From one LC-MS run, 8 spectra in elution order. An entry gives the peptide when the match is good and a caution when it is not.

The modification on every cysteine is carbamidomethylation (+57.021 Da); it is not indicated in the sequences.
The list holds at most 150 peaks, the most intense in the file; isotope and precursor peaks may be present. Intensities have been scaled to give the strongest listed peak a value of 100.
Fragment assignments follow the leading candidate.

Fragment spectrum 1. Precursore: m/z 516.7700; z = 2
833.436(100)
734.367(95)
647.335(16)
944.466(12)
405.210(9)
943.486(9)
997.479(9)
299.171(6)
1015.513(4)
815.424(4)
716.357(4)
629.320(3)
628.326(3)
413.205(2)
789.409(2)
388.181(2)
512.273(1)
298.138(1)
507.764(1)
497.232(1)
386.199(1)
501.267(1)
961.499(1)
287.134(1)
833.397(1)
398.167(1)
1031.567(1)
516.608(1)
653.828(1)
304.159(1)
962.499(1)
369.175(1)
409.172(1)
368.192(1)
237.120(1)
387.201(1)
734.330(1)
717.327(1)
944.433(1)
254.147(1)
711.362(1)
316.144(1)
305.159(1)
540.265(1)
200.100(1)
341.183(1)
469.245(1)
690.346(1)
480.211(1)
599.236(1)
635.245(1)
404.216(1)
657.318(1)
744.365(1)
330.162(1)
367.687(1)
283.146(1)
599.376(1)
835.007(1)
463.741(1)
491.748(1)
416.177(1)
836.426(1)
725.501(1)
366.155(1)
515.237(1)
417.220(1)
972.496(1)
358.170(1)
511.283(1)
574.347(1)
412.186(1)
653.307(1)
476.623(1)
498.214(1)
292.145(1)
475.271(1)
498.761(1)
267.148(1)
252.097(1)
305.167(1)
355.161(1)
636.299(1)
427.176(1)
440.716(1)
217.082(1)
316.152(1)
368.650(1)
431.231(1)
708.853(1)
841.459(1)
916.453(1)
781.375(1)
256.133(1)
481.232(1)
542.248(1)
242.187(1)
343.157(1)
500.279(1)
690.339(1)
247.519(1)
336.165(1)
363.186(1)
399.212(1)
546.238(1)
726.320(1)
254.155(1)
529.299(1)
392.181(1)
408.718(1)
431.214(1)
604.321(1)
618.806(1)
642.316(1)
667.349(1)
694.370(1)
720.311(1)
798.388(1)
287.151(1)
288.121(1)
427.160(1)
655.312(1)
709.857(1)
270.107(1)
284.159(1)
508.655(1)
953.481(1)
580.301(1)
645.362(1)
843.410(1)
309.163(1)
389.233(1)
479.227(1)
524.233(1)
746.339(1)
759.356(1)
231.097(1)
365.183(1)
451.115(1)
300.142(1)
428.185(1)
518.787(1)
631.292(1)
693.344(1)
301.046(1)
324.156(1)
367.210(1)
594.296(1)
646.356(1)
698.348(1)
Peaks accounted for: {"304.16": "y2", "405.21": "y3", "647.34": "y5", "734.37": "y6", "367.69": "y6 2+", "833.44": "y7", "417.22": "y7 2+", "961.50": "y8", "200.10": "b2", "299.17": "b3", "386.20": "b4", "628.33": "b6", "287.13": "y2-NH3", "387.20": "y3-H2O", "388.18": "y3-NH3", "500.28": "y4-H2O", "501.27": "y4-NH3", "629.32": "y5-H2O", "716.36": "y6-H2O", "815.42": "y7-H2O", "943.49": "y8-H2O", "944.47": "y8-NH3", "368.19": "b4-H2O", "369.18": "b4-NH3", "497.23": "b5-H2O", "498.21": "b5-NH3", "711.36": "b7-H2O", "507.76": "parent-H2O 2+", "217.08": "SE internal", "231.10": "TE internal", "298.14": "VSE-H2O internal", "316.15": "VSE internal", "431.21": "SEIT internal", "962.50": "y8 13C"}
Sequence: AQVSEITER, 0.99
Modified residues: none | Molecular formula: C42H73N13O17 | Precursor mass error: +0.7 ppm | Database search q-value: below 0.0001 | Protein: Phosphoserine phosphatase (CCNA_02182, A0A0H3C974) | Location: 105-113 | Observed mass: 1031.525 Da

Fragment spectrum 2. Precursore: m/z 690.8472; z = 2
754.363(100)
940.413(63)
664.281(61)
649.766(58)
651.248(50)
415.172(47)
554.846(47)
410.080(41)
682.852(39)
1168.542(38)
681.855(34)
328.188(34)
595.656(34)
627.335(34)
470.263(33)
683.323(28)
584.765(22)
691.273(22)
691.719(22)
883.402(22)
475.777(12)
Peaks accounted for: {"683.32": "y6", "754.36": "y7", "883.40": "y8", "940.41": "y9", "1168.54": "y11", "584.77": "y11 2+", "627.34": "b6", "681.86": "parent-H2O 2+", "328.19": "VLD internal"}
Sequence: LVLDGEAQGEGHR, 0.90
Modified residues: none | Molecular formula: C57H93N19O21 | Precursor mass error: +0.4 ppm | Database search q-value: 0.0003 | Protein: Sphingosine kinase/diacylglycerol kinase-related protein (CCNA_01218, A0A0H3C600) | Location: 219-231 | Observed mass: 1379.680 Da

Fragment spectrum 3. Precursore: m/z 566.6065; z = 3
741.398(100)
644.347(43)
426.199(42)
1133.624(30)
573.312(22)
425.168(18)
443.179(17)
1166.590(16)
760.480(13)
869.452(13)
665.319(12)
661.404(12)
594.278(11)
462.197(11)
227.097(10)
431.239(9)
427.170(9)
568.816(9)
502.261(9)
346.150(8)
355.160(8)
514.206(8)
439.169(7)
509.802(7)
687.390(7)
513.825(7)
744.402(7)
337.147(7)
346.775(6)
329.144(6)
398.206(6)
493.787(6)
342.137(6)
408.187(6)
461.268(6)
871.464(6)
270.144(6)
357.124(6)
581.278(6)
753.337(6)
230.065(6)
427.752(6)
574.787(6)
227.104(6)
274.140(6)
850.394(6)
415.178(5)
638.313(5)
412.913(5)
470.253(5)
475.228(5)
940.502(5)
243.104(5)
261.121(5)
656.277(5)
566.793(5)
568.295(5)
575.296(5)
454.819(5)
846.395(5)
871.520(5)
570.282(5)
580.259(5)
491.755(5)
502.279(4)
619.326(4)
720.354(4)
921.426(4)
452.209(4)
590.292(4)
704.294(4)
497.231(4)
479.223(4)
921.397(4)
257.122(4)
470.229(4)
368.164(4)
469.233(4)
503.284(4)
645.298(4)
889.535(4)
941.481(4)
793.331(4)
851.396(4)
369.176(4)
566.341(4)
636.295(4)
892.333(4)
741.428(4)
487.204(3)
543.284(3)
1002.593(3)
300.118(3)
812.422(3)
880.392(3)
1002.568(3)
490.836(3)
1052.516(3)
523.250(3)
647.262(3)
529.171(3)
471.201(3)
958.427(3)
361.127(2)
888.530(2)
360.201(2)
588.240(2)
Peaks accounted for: {"360.20": "y4", "431.24": "y5", "502.28": "y6", "573.31": "y7", "644.35": "y8", "741.40": "y9", "812.42": "y10", "869.45": "y11", "940.50": "y12", "1166.59": "y14", "619.33": "y15 2+", "720.35": "y17 2+", "398.21": "y10-NH3 2+", "1052.52": "y13-NH3", "574.79": "y14-H2O 2+", "575.30": "y14-NH3 2+", "443.18": "b4-H2O", "514.21": "b5-H2O", "257.12": "AAGG internal", "270.14": "TAP internal", "274.14": "TTA internal", "329.14": "EAGA internal", "355.16": "PEAG internal", "369.18": "APEA internal", "426.20": "PEAGA internal", "523.25": "PEAGAP internal"}
Sequence: (ac)-TDTTAPEAGAPAAAAGGAR, 0.99
Modified residues: acetylation on the N-terminus | Molecular formula: C69H112N22O28 | Precursor mass error: -2.3 ppm | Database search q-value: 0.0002 | Protein: Small ribosomal subunit protein bS18 (rpsR, B8GVN5) | Location: 2-20 | Observed mass: 1696.798 Da

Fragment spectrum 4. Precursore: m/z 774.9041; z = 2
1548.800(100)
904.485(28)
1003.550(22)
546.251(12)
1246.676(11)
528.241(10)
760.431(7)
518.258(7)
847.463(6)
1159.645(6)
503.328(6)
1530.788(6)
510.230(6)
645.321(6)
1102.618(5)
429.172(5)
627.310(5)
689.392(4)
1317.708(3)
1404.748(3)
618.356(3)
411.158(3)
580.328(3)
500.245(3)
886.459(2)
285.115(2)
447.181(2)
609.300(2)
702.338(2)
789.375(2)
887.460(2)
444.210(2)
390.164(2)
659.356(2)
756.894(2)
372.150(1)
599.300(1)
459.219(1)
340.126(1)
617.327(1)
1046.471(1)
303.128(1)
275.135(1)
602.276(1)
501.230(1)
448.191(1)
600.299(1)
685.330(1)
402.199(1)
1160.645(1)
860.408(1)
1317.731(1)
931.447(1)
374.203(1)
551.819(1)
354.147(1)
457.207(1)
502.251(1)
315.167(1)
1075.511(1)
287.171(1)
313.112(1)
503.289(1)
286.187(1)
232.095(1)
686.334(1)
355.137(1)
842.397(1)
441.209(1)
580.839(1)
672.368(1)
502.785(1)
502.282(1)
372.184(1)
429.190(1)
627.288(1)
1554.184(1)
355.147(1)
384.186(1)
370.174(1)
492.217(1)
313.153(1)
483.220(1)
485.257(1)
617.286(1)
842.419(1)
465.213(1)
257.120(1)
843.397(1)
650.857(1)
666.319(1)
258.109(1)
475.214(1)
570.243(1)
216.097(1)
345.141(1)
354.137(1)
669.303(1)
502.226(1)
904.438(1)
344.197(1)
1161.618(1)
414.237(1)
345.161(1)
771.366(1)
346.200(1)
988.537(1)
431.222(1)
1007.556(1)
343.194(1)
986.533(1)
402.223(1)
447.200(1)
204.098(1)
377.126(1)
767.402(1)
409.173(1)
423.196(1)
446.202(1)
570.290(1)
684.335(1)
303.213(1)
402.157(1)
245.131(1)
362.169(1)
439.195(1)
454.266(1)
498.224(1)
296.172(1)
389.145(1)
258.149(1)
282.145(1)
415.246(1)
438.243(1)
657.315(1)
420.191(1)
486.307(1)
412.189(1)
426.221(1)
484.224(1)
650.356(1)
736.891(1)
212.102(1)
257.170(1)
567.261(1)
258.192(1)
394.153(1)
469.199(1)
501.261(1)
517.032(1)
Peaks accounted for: {"303.21": "y2", "503.33": "y4", "618.36": "y5", "689.39": "y6", "760.43": "y7", "847.46": "y8", "904.49": "y9", "1003.55": "y10", "502.28": "y10 2+", "1102.62": "y11", "551.82": "y11 2+", "1159.65": "y12", "580.33": "y12 2+", "1246.68": "y13", "1317.71": "y14", "659.36": "y14 2+", "1404.75": "y15", "232.10": "b3", "303.13": "b4", "390.16": "b5", "447.18": "b6", "546.25": "b7", "645.32": "b8", "702.34": "b9", "789.38": "b10", "860.41": "b11", "931.45": "b12", "1046.47": "b13", "286.19": "y2-NH3", "486.31": "y4-NH3", "672.37": "y6-NH3", "886.46": "y9-H2O", "986.53": "y10-NH3", "650.36": "y14-H2O 2+", "650.86": "y14-NH3 2+", "285.12": "b4-H2O", "372.15": "b5-H2O", "429.17": "b6-H2O", "528.24": "b7-H2O", "627.31": "b8-H2O", "684.34": "b9-H2O", "771.37": "b10-H2O", "842.40": "b11-H2O", "204.10": "a3", "275.14": "a4", "362.17": "a5", "518.26": "a7", "617.33": "a8", "1548.80": "parent", "216.10": "GSA internal", "258.11": "AAD internal", "315.17": "ASGV internal", "345.14": "SAAD internal", "502.79": "y10 2+ 13C", "503.29": "y10 2+ 13C2", "843.40": "b11-H2O 13C", "887.46": "y9-H2O 13C", "1160.65": "y12 13C"}
Sequence: SGSASGVVGSAADSLKR, 0.99
Modified residues: none | Molecular formula: C62H109N21O25 | Precursor mass error: +2.1 ppm | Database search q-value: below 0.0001 | Protein: PspA/IM30 family regulatory protein (CCNA_02447, A0A0H3CC43) | Location: 158-174 | Observed mass: 1547.794 Da

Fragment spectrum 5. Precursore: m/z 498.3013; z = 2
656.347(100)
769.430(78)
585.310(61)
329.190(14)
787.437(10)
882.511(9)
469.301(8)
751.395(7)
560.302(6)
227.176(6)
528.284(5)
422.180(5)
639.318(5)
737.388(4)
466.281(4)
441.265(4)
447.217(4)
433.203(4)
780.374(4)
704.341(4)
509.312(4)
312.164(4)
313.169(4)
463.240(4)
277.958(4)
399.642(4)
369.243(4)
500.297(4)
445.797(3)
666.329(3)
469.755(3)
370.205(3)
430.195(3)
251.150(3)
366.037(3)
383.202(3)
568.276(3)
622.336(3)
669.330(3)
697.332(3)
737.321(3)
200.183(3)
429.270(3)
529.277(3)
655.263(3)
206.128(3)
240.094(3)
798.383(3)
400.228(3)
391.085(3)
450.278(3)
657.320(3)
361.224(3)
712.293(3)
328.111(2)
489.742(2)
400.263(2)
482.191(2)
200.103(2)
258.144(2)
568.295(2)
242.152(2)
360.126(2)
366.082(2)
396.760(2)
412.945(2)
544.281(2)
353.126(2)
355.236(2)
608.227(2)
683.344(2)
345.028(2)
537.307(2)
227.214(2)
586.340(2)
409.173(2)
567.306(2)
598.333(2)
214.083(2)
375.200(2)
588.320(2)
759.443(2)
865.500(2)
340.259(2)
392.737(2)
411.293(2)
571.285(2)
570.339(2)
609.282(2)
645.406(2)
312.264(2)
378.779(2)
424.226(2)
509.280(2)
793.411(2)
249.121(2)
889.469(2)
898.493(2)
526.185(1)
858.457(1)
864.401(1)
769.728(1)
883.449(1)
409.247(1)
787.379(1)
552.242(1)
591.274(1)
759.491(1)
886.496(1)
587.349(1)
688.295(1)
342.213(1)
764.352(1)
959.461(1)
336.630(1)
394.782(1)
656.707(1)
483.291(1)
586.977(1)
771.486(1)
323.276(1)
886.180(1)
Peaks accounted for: {"329.19": "y3", "400.23": "y4", "528.28": "y5", "585.31": "y6", "656.35": "y7", "769.43": "y8", "882.51": "y9", "227.18": "b2", "340.26": "b3", "411.29": "b4", "312.16": "y3-NH3", "383.20": "y4-NH3", "568.28": "y6-NH3", "639.32": "y7-NH3", "865.50": "y9-NH3", "312.26": "a3", "200.10": "QA internal", "355.24": "LIAG internal", "370.21": "IAGQ internal"}
Sequence: LLIAGQAPGR, 0.75; ILIAGQAPGR, 0.25
These differ only by I and L, which have the same mass.
Observed mass: 994.588 Da

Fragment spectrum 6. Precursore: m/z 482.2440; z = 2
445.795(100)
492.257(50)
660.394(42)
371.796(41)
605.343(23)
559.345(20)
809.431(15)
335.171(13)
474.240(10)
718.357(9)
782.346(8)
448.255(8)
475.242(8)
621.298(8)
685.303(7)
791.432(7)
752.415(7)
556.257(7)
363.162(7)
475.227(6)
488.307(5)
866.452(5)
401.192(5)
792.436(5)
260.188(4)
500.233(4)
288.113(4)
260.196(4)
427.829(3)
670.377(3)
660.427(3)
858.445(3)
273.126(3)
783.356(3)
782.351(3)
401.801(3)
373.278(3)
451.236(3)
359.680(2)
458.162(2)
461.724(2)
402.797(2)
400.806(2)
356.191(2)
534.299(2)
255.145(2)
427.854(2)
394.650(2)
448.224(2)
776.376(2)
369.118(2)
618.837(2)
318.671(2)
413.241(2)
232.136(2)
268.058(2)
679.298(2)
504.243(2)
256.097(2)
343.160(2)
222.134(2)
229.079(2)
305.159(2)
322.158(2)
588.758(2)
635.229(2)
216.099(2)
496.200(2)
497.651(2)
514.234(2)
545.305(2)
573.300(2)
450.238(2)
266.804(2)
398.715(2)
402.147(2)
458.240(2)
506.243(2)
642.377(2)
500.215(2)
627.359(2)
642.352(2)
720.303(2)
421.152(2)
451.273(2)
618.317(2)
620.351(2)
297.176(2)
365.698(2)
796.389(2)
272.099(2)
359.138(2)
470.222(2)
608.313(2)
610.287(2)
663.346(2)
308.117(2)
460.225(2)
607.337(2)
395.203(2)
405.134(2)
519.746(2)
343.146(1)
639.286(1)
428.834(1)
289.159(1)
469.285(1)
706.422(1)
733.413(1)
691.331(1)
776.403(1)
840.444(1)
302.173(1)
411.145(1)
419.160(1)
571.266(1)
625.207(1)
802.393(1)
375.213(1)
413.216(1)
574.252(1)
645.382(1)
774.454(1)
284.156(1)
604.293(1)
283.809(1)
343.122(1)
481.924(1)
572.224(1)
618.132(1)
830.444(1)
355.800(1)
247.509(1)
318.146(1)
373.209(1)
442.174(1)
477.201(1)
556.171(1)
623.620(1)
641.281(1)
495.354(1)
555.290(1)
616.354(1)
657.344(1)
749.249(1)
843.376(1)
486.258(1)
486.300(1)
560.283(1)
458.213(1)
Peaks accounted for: {"260.20": "y2", "373.28": "y3", "488.31": "y4", "559.35": "y5", "660.39": "y6", "791.43": "y7", "642.38": "y6-H2O", "830.44": "y8-H2O", "792.44": "y7 13C"}
Sequence: DGMTADLIK, 0.90
Modified residues: none | Molecular formula: C40H70N10O15S | Precursor mass error: -0.9 ppm | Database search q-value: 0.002 | Protein: Glutamine amidotransferase, class I (CCNA_03234, A0A0H3CCN4) | Location: 91-99 | Observed mass: 962.473 Da

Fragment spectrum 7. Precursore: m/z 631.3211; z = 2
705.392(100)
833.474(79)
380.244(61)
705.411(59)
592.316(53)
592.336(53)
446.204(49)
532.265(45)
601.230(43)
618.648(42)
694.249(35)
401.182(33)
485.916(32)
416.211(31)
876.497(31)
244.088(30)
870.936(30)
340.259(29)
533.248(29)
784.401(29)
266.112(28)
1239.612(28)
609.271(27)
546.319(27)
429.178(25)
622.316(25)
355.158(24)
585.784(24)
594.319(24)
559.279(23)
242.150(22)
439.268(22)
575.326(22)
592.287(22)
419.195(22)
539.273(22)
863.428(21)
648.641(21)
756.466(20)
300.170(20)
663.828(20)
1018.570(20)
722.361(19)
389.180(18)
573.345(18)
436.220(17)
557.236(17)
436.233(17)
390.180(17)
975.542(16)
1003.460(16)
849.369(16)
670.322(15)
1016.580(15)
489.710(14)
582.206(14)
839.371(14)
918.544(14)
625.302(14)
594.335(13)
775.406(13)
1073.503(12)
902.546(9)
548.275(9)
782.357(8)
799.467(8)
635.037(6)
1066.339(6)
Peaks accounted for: {"436.23": "y4", "592.32": "y6", "705.41": "y7", "833.47": "y8", "266.11": "b3", "429.18": "b4", "557.24": "b5", "670.32": "b6", "401.18": "a4", "622.32": "parent-H2O 2+"}
Sequence: (pyro)-QGPYQLGVFGGR, 0.90
Modified residues: cyclisation to pyroglutamate on the N-terminus | Molecular formula: C58H84N16O16 | Precursor mass error: +2.0 ppm | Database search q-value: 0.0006 | Protein: chorismate mutase (CCNA_02305, A0A0H3C8Q9) | Location: 94-105 | Observed mass: 1260.628 Da

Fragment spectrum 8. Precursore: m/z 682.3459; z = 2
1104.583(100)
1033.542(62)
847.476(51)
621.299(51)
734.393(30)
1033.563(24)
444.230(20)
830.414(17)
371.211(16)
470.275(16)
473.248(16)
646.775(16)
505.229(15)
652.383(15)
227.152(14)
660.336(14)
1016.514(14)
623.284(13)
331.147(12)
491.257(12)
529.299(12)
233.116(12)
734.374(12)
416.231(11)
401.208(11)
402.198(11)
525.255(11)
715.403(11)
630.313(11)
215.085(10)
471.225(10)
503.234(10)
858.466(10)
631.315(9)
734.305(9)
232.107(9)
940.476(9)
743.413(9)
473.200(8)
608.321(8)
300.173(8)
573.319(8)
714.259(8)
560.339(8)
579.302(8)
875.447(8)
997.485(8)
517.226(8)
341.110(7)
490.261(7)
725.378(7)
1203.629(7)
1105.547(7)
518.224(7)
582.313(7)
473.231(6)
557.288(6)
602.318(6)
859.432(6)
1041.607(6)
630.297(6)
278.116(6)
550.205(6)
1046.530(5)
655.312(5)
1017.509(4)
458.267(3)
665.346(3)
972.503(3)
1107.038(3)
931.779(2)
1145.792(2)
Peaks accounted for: {"490.26": "y5", "621.30": "y6", "734.39": "y7", "847.48": "y8", "1033.54": "y9", "1104.58": "y10", "331.15": "b3", "517.23": "b4", "630.31": "b5", "473.23": "y5-NH3", "1016.51": "y9-NH3", "725.38": "b6-H2O", "602.32": "a5", "371.21": "AWL internal", "1017.51": "y9-NH3 13C"}
Sequence: CVAWLLMQSAGK, 0.99
Modified residues: only the fixed ones | Molecular formula: C60H98N16O16S2 | Precursor mass error: -1.1 ppm | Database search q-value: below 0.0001 | Protein: Diaminopimelate epimerase (dapF, B8GVW2) | Location: 86-97 | Observed mass: 1362.677 Da

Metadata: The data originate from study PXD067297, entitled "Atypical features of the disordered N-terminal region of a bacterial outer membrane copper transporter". Sample source (organism): Caulobacter vibrioides NA1000. Recorded for this sample: strain: NA1000; medium: PYE. The proteins had been digested by trypsin. Spectra were acquired on timsTOF Pro.